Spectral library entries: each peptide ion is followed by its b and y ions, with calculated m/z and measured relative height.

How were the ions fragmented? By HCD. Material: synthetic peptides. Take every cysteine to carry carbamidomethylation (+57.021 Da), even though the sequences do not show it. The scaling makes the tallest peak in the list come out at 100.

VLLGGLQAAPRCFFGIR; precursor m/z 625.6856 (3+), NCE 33
BEGIN PEAKS
peak 888.491 / 12.0 (y16++)
peak 831.948 / 100.0 (y15++)
peak 775.406 / 73.0 (y14++)
peak 746.896 / 12.0 (y13++)
peak 718.385 / 2.0 (y12++)
peak 661.843 / 8.0 (y11++)
peak 597.814 / 5.0 (y10++)
peak 562.295 / 3.0 (y9++)
peak 526.777 / 3.0 (y8++)
peak 213.160 / 17.0 (b2)
peak 175.119 / 5.0 (y1)
END PEAKS

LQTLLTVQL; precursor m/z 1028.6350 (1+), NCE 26
BEGIN PEAKS
peak 897.540 / 48.1 (b8)
peak 769.482 / 88.9 (b7)
peak 670.413 / 68.5 (b6)
peak 569.366 / 75.9 (b5)
peak 456.282 / 100.0 (b4)
peak 343.198 / 48.1 (b3)
peak 242.150 / 33.3 (b2)
END PEAKS

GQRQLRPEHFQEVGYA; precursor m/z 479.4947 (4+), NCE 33
BEGIN PEAKS
peak 831.927 / 57.0 (b14++)
peak 803.416 / 6.0 (b13++)
peak 753.882 / 87.0 (b12++)
peak 739.432 / 2.0 (b6)
peak 689.360 / 40.0 (b11++)
peak 625.331 / 80.0 (b10++)
peak 554.953 / 9.0 (b14+++)
peak 551.797 / 100.0 (b9++)
peak 535.946 / 5.0 (b13+++)
peak 502.924 / 66.0 (b12+++)
peak 483.267 / 23.0 (b8++)
peak 459.909 / 71.0 (b11+++)
peak 417.223 / 9.0 (b10+++)
peak 368.200 / 8.0 (b9+++)
peak 342.188 / 3.0 (b3)
peak 253.118 / 12.0 (y2)
peak 186.087 / 2.0 (b2)
END PEAKS

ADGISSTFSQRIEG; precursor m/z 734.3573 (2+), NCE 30
BEGIN PEAKS
peak 1281.643 / 5.0 (y12)
peak 1224.622 / 3.0 (y11)
peak 1150.549 / 3.0 (b11)
peak 1111.538 / 100.0 (y10)
peak 1024.506 / 30.0 (y9)
peak 937.474 / 23.0 (y8)
peak 836.426 / 31.0 (y7)
peak 689.358 / 28.0 (y6)
peak 602.326 / 8.0 (y5)
peak 575.778 / 3.0 (b11++)
peak 474.267 / 7.0 (y4)
peak 444.209 / 5.0 (b5)
peak 357.177 / 12.0 (b4)
peak 244.093 / 44.0 (b3)
peak 187.071 / 16.0 (b2)
END PEAKS

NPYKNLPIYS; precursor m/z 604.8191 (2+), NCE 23
BEGIN PEAKS
peak 997.535 / 5.0 (y8)
peak 940.525 / 37.0 (b8)
peak 834.472 / 4.0 (y7)
peak 827.441 / 2.0 (b7)
peak 730.388 / 17.0 (b6)
peak 617.304 / 1.0 (b5)
peak 592.334 / 1.0 (y5)
peak 552.298 / 67.0 (b9++)
peak 547.798 / 27.0 (y9++)
peak 503.261 / 3.0 (b4)
peak 499.271 / 3.0 (y8++)
peak 479.250 / 29.0 (y4)
peak 470.766 / 33.0 (b8++)
peak 414.224 / 23.0 (b7++)
peak 382.197 / 2.0 (y3)
peak 375.166 / 6.0 (b3)
peak 269.113 / 100.0 (y2)
peak 212.103 / 7.0 (b2)
peak 106.050 / 4.0 (y1)
END PEAKS

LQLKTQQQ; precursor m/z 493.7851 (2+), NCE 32
BEGIN PEAKS
peak 873.479 / 6.0 (y7)
peak 745.420 / 100.0 (y6)
peak 712.435 / 7.0 (b6)
peak 632.336 / 40.0 (y5)
peak 504.241 / 11.0 (y4)
peak 437.243 / 7.0 (y7++)
peak 403.194 / 6.0 (y3)
peak 355.234 / 6.0 (b3)
peak 275.135 / 14.0 (y2)
peak 242.150 / 85.0 (b2)
peak 147.076 / 47.0 (y1)
END PEAKS

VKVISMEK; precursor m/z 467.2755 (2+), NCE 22
BEGIN PEAKS
peak 834.475 / 4.0 (y7)
peak 787.438 / 3.0 (b7)
peak 706.380 / 100.0 (y6)
peak 607.312 / 26.0 (y5)
peak 494.228 / 12.0 (y4)
peak 440.323 / 4.0 (b4)
peak 417.741 / 41.0 (y7++)
peak 407.196 / 2.0 (y3)
peak 327.239 / 11.0 (b3)
peak 276.155 / 2.0 (y2)
peak 228.171 / 41.0 (b2)
peak 147.113 / 5.0 (y1)
END PEAKS

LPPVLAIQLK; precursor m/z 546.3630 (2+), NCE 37
BEGIN PEAKS
peak 978.635 / 4.0 (y9)
peak 881.582 / 100.0 (y8)
peak 832.529 / 4.0 (b8)
peak 784.529 / 19.0 (y7)
peak 685.461 / 52.0 (y6)
peak 591.386 / 15.0 (b6)
peak 572.377 / 27.0 (y5)
peak 501.340 / 22.0 (y4)
peak 489.821 / 85.0 (y9++)
peak 441.295 / 35.0 (y8++)
peak 407.265 / 11.0 (b4)
peak 388.255 / 24.0 (y3)
peak 308.197 / 4.0 (b3)
peak 260.197 / 17.0 (y2)
peak 211.144 / 36.0 (b2)
peak 147.113 / 16.0 (y1)
END PEAKS

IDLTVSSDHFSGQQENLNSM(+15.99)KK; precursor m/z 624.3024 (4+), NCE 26
BEGIN PEAKS
peak 1077.000 / 9.6 (y19++)
peak 1026.476 / 9.6 (y18++)
peak 979.488 / 4.1 (y8)
peak 976.942 / 24.7 (y17++)
peak 933.426 / 6.8 (y16++)
peak 879.900 / 1.4 (b16++)
peak 850.445 / 8.2 (y7)
peak 832.396 / 4.1 (y14++)
peak 822.879 / 2.7 (b15++)
peak 794.373 / 76.7 (y21+++)
peak 763.867 / 5.5 (y13++)
peak 756.030 / 100.0 (y20+++)
peak 736.402 / 4.1 (y6)
peak 718.336 / 82.2 (y19+++)
peak 690.333 / 5.5 (y12++)
peak 684.653 / 49.3 (y18+++)
peak 651.630 / 30.1 (y17+++)
peak 646.817 / 2.7 (y11++)
peak 623.318 / 5.5 (y5)
peak 622.620 / 5.5 (y16+++)
peak 618.306 / 4.1 (y10++)
peak 555.267 / 2.7 (y14+++)
peak 554.277 / 1.4 (y9++)
peak 443.250 / 5.5 (b4)
peak 425.726 / 1.4 (y7++)
peak 342.202 / 8.2 (b3)
peak 229.118 / 50.7 (b2)
peak 147.113 / 2.7 (y1)
END PEAKS